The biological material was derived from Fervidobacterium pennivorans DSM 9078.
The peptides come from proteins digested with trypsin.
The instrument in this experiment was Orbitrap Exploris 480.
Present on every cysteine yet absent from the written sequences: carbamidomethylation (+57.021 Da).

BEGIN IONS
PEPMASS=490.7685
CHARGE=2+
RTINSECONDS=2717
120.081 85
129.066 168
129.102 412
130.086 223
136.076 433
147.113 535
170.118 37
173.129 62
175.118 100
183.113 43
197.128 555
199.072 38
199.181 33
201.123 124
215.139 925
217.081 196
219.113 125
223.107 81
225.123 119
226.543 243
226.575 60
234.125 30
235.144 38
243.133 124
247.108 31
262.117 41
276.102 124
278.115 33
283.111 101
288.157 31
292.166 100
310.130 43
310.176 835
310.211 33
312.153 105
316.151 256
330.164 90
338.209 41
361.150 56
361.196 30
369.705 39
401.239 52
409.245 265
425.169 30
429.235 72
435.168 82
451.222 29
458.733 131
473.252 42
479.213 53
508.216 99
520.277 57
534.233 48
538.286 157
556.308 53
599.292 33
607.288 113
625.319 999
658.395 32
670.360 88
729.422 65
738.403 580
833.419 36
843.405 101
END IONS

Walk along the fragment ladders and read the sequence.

The neutral mass is 979.522 Da for the 2+ precursor at m/z 490.7685.

y ions, from the C-terminus, starting at water plus a proton (19.018):
y1 147.113: +128.095 = K
y2 310.176: +163.063 = Y
y3 409.245: +99.069 = V
y4 538.286: +129.041 = E
y5 625.319: +87.033 = S
y6 738.403: +113.084 = L/I
MH+ minus the last y ion: 242.13 = possibly E + L/I, or K + N

Result: [gap 242.13]LSEVYK, incomplete where a mass is shown. Any L could be I.

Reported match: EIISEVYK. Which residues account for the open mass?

242.13 Da is EI, whose residues add up to 242.127.
Its calculated mass is 979.523 Da, and the precursor gives 979.522.

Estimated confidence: 0.99
What each peak is:
  147.113 y1+
  310.176 y2+
  409.245 y3+
  538.286 y4+
  625.319 y5+
  738.403 y6+
  369.705 y6++
  243.133 b2+
  129.102 y1-H2O+
  130.086 y1-NH3+
  292.166 y2-H2O+
  520.277 y4-H2O+
  361.196 y6-NH3++
  225.123 b2-H2O+
  338.209 b3-H2O+
  215.139 a2+
  173.129 int IS-CO
  183.113 int IS-H2O
  199.072 int SE-H2O
  201.123 int IS
  217.081 int SE
  312.153 int ISE-H2O
  316.151 int SEV
  330.164 int ISE
  429.235 int ISEV
  479.213 int SEVY
  136.076 imm. Y